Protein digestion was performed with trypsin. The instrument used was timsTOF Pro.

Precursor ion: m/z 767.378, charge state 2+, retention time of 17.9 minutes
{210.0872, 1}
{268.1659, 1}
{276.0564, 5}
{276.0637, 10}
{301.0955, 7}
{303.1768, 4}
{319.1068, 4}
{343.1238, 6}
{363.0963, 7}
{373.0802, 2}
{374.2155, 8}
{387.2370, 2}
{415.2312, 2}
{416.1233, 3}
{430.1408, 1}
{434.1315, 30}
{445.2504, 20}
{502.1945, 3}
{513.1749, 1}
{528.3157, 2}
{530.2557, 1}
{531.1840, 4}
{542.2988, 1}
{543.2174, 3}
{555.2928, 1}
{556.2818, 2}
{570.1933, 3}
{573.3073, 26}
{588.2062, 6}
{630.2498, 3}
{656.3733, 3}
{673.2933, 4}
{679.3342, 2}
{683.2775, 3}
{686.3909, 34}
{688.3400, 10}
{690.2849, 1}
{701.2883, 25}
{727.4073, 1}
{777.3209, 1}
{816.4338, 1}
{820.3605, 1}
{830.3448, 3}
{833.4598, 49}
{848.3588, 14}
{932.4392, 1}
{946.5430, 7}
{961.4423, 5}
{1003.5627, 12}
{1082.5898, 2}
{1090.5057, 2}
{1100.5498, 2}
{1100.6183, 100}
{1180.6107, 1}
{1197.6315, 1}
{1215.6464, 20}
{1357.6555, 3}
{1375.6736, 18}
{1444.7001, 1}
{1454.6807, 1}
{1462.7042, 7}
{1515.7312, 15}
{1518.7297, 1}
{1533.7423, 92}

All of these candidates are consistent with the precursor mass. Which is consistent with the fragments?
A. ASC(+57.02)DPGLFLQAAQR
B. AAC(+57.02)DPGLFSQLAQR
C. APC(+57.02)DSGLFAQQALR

Answer: A, ASC(+57.02)DPGLFLQAAQR. The counts of b and y ions that match are 20 for A, 3 for B and 9 for C.

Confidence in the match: 99%
Peak assignments: [(1100.62, "y10"), (1533.74, "prec"), (833.46, "y7"), (686.39, "y6"), (434.13, "b4"), (573.31, "y5"), (701.29, "b7"), (445.25, "y4"), (1215.65, "y11"), (1375.67, "y12"), (848.36, "b8"), (1003.56, "y9"), (276.06, "int(C(+57.02)D)"), (688.34, "y12^2"), (374.22, "y3"), (1462.70, "y13"), (363.10, "int(SC(+57.02)D)"), (301.10, "b3-18"), (946.54, "y8"), (588.21, "b6"), (961.44, "b9"), (303.18, "y2"), (319.11, "b3"), (531.18, "b5"), (673.29, "a7"), (1357.66, "y12-18"), (683.28, "b7-18"), (416.12, "b4-18"), (830.34, "b8-18"), (656.37, "int(PGLFLQ)"), (570.19, "b6-18"), (415.23, "int(PGLF)"), (556.28, "y5-17"), (679.33, "y12-18^2"), (528.32, "int(PGLFL)"), (268.17, "int(PGL)"), (1197.63, "y11-18"), (513.17, "b5-18"), (542.30, "y10-17^2"), (816.43, "y7-17"), (820.36, "a8"), (1444.70, "y13-18"), (430.14, "int(C(+57.02)DPG)")]